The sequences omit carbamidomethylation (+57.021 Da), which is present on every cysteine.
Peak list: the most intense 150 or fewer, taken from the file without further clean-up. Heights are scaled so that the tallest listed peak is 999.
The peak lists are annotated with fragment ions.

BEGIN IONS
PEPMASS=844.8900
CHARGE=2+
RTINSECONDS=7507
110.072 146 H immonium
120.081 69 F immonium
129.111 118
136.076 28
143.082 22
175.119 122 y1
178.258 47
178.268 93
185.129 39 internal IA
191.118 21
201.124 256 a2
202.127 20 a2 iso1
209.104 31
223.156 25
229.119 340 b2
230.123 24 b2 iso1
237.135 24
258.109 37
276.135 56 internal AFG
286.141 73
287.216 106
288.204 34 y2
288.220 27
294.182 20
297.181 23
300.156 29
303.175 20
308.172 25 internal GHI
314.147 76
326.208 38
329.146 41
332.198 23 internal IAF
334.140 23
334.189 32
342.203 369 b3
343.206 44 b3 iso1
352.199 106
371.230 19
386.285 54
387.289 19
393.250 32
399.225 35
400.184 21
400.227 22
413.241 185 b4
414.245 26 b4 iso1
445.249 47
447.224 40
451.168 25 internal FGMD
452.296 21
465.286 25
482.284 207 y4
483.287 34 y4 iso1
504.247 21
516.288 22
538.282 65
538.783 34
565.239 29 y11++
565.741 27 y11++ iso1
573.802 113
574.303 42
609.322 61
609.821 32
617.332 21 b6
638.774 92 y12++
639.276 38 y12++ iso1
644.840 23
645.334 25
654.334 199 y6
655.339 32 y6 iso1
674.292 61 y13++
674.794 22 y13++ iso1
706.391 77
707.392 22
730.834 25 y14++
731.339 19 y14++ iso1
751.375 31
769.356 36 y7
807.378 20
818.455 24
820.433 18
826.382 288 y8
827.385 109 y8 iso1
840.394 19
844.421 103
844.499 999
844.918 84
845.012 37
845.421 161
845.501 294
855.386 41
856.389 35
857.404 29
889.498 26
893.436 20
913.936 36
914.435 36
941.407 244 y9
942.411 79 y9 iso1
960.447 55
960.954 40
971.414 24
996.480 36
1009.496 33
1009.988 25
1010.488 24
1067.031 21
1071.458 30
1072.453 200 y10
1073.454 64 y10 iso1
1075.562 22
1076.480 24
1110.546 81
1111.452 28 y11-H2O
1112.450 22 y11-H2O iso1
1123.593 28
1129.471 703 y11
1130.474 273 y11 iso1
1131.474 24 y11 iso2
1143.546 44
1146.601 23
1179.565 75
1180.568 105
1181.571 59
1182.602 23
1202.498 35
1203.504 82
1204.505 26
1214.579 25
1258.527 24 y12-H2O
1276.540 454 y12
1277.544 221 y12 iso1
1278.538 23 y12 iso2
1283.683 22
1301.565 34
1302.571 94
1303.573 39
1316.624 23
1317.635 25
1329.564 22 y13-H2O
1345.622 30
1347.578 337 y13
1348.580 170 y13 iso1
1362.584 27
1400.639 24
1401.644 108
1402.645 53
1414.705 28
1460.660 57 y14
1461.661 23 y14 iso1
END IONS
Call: DIIAFGMDGDGDGHIR, 0.99
Modifications: none | Precursor error: +1.8 ppm | Matched intensity: 53% | Backbone bonds with an ion: 12 of 15 | Taxon: Rhizobium etli | Observed mass: 1687.765 Da | Order not shown by the fragments: D1-I2, G11-D12, G13-H14
Further peaks fit a co-eluting peptide: IDGLLVSGSASNVHPSLYGAEATDR/3 at m/z 843.76, with b3 286.141, b4 399.225, y11 1179.565, y12 1316.624

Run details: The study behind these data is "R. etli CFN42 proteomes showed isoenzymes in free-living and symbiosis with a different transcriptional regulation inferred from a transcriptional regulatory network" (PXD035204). The sample comes from Rhizobium etli CFN 42. Sample conditions: strain: CFN42; material: free-living cells; setting: free-living culture; time: 6 h growth; medium: minimal medium with ammonium chloride and succinate. The enzyme used for digestion was trypsin. The spectra come from LTQ, and fragmentation was by HCD.